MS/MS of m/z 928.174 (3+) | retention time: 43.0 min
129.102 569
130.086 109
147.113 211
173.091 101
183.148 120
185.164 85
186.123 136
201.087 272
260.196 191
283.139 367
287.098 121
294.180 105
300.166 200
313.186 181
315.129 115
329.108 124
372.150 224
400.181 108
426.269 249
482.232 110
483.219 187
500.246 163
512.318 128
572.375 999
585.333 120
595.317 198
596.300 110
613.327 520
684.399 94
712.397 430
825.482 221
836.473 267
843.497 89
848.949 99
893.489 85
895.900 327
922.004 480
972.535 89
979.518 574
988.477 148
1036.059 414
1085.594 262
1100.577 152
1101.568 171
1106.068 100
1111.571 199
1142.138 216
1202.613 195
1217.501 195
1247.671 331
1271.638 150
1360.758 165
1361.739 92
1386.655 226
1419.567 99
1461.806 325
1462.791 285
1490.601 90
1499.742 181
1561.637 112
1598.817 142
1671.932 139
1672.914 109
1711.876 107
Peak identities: 572.375 is y5; 979.518 is y17(2+); 129.102 is y1-H2O; 613.327 is b6; 922.004 is y16(2+); 712.397 is b7; 1036.059 is y18(2+); 1247.671 is y10; 1461.806 is y12; 201.087 is b2; 836.473 is y14(2+); 1085.594 is y19(2+); 426.269 is internal-PSKI; 372.150 is b4; 825.482 is b8; 1142.138 is y20(2+); 147.113 is y1; 300.166 is internal-NGK; 1111.571 is b11; 595.317 is b6-H2O; 260.196 is y2; 483.219 is b5-NH3; 313.186 is internal-PSK; 1360.758 is y11; 500.246 is b5; 1671.932 is y14; 186.123 is internal-GK; 287.098 is internal-N[Deamidated]GN; 585.333 is a6; 315.129 is b3; 596.300 is b6-NH3; 482.232 is b5-H2O; 130.086 is y1-NH3; 400.181 is internal-IN[Deamidated]GN; 173.091 is a2; 1106.068 is b20(2+); 684.399 is a7; 843.497 is y7; 893.489 is y15(2+)
Peptide call: AENGKLVIN[Deamidated]GNPITIFQERDPSKIK
Confidence: very high
Mods: deamidation on N9
Monoisotopic mass: 2781.5025 Da
Matched intensity: 71%
Bonds covered: 17 of 24
Protein match: Glyceraldehyde-3-phosphate dehydrogenase (GAPDH, P04406)
Species: Homo sapiens
Neutral mass: 2781.500 Da
Stretches of unproven order: A1-E2, P12-I13, F16-E18, R19-D20, P21-K23

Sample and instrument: Species of origin: Homo sapiens. Protease used: trypsin. Fragmentation mode: HCD.